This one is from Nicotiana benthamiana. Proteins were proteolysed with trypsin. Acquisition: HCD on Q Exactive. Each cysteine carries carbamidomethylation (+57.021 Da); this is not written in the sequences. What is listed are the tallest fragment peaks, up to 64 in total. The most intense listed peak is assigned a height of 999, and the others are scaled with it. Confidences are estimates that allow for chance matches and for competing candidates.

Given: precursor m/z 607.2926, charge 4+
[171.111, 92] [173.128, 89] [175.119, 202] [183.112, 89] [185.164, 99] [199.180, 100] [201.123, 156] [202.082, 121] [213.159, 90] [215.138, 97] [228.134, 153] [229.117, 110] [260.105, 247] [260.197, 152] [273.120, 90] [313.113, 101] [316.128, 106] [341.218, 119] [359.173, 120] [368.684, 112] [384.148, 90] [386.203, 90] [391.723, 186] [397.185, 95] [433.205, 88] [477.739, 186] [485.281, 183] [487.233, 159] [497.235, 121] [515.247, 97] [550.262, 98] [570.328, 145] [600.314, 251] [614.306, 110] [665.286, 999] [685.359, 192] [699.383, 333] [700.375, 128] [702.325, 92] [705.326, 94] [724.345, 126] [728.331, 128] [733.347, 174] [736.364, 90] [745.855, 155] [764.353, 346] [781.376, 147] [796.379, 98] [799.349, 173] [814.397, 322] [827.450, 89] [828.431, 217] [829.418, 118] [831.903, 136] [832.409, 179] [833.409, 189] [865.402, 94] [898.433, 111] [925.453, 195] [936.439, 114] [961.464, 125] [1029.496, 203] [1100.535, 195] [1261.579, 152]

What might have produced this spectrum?
1. YRTEDVTATKGNEFEDYFLK (prob. 99%)

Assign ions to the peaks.
260.197	y2
570.328	y4
685.359	y5
814.397	y6
961.464	y7
1261.579	y10
745.855	y12 2+
781.376	y13 2+
831.903	y14 2+
550.262	b4
665.286	b5
764.353	b6
865.402	b7
433.205	b7 2+
936.439	b8
733.347	b13 2+
796.379	y6-H2O
724.345	b13-H2O 2+
736.364	a6
832.409	y14 2+ isotope

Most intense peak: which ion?
m/z 665.286 is b5: the first 5 residues (YRTED), charge 1+.

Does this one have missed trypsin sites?
2, namely after R2 and K10.

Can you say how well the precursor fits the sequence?
The calculated m/z is 607.2932, so the error is -1.0 ppm.